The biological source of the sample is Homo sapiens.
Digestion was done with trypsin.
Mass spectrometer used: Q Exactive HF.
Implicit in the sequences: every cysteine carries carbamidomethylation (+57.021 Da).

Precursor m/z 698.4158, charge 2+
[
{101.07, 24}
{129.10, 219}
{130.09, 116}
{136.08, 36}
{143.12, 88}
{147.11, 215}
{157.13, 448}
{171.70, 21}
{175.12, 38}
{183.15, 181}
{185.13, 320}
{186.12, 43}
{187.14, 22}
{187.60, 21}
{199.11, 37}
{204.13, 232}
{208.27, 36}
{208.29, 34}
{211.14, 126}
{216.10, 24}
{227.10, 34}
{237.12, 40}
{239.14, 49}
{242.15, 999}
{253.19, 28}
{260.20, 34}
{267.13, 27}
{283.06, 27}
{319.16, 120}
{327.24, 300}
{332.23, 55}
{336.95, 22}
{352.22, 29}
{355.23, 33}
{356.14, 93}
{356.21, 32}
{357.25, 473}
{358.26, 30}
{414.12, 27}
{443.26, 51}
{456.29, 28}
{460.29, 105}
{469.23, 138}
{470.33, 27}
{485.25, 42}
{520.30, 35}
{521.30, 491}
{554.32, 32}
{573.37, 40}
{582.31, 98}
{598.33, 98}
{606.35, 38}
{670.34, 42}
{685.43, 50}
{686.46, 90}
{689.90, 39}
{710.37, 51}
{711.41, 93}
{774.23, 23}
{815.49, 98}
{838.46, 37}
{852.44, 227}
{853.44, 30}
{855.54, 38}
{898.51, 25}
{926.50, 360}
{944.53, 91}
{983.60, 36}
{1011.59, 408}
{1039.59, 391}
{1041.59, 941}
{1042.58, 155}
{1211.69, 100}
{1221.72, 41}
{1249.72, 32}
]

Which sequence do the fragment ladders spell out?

The precursor appears at m/z 698.4158 with charge 2+; its neutral mass is 1394.817 Da.

y fragments, read from the C-terminus, starting with one water and one proton (19.018):
y1 147.11: +128.09 = K
y2 204.13: +57.02 = G
y3 332.23: +128.10 = K
y4 460.29: +128.06 = Q
y5 573.37: +113.08 = L/I
y6 686.46: +113.09 = L/I
y7 815.49: +129.03 = E
y8 944.53: +129.04 = E
y9 1041.59: +97.06 = P
y11 1211.69: +170.10 = a mass that would fit A + V, or G + L/I
MH+ - last y ion: 184.13 = a mass that would fit A + L/I

b series (read from the N-terminus; start 1.007, a proton):
b2 185.13: +184.12 = a mass that would fit A + L/I
b3 242.15: +57.02 = G
b4 355.23: +113.08 = L/I
b(n) 710.37: +355.14 = a gap that this step does not resolve
b(n) 1249.72: +539.35 = a gap that this step does not resolve
Beyond the last b ion, up to the whole peptide (MH+, less water): 128.09 = K

These steps get as far as <184.12>GLPEELLQKGK, leaving the gaps open. Read L as L or I.

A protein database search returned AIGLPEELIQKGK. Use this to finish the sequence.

184.12 Da is AI, whose residues add up to 184.121.
The peptide's calculated mass is 1394.813 Da.

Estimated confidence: 99%
Fragment ions: 242.15 is b3 | 1041.59 is y9 | 521.30 is y9^2 | 157.13 is a2 | 185.13 is b2 | 327.24 is a4 | 204.13 is y2 | 129.10 is y1-18 | 147.11 is y1 | 183.15 is internal-LP-28 | 469.23 is internal-LPEE | 211.14 is internal-LP | 130.09 is y1-17 | 460.29 is y4 | 1211.69 is y11 | 815.49 is y7 | 582.31 is internal-PEELI | 356.14 is internal-PEE | 944.53 is y8 | 686.46 is y6 | 332.23 is y3 | 443.26 is y4-17 | 710.37 is b7 | 186.12 is y2-18 | 1221.72 is a12 | 573.37 is y5 | 689.90 is prec-17^2 | 606.35 is y11^2 | 199.11 is internal-PE-28 | 227.10 is internal-PE | 355.23 is b4 | 1249.72 is b12 | 101.07 is Imm-Q